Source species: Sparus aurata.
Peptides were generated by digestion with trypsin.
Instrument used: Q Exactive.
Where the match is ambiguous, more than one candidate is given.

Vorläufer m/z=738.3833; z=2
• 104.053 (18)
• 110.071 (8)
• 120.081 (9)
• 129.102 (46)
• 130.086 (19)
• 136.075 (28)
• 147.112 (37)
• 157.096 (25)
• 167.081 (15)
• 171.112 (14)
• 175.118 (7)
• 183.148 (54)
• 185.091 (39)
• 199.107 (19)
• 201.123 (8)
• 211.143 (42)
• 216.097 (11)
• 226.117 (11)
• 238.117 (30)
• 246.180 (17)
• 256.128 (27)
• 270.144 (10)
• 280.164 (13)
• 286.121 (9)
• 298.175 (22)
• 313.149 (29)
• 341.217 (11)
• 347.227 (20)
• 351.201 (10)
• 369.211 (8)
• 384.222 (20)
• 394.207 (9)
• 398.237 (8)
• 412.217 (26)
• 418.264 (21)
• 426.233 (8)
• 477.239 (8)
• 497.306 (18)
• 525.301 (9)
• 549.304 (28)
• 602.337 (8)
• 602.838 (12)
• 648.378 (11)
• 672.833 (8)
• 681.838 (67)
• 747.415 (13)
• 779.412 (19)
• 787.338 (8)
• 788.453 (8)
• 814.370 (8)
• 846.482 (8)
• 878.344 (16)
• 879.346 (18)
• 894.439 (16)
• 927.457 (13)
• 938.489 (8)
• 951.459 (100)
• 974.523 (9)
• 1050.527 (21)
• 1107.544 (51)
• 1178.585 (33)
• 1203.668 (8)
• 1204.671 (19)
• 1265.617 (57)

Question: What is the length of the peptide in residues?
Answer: Number of residues: 15.

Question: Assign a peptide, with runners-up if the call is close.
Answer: LPSAGVGDMVMATVK
Assignment confidence: 99%
Alternatives: -

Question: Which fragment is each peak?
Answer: 104.053 -> immonium M, 129.102 -> y1-H2O, 130.086 -> y1-NH3, 147.112 -> y1, 157.096 -> int GV, 167.081 -> int PS-H2O, 183.148 -> a2, 185.091 -> int PS, 201.123 -> int TV, 211.143 -> b2, 216.097 -> int SAG, 238.117 -> int PSA-H2O, 246.180 -> y2, 256.128 -> int PSA, 280.164 -> b3-H2O, 298.175 -> b3, 313.149 -> int PSAG, 341.217 -> a4, 347.227 -> y3, 351.201 -> b4-H2O, 369.211 -> b4, 398.237 -> a5, 412.217 -> int PSAGV, 418.264 -> y4, 426.233 -> b5, 497.306 -> a6, 525.301 -> b6, 549.304 -> y5, 648.378 -> y6, 672.833 -> y14-H2O++, 681.838 -> y14++, 779.412 -> y7, 894.439 -> y8, 927.457 -> b10, 951.459 -> y9, 1050.527 -> y10, 1107.544 -> y11, 1178.585 -> y12, 1265.617 -> y13

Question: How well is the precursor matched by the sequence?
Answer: The error is -0.2 ppm relative to the theoretical m/z of 738.3835.

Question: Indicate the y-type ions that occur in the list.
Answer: y1, y2, y3, y4, y5, y6, y7, y8, y9, y10, y11, y12, y13 and y14.

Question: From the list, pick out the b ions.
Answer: b2, b3, b4, b5, b6 and b10.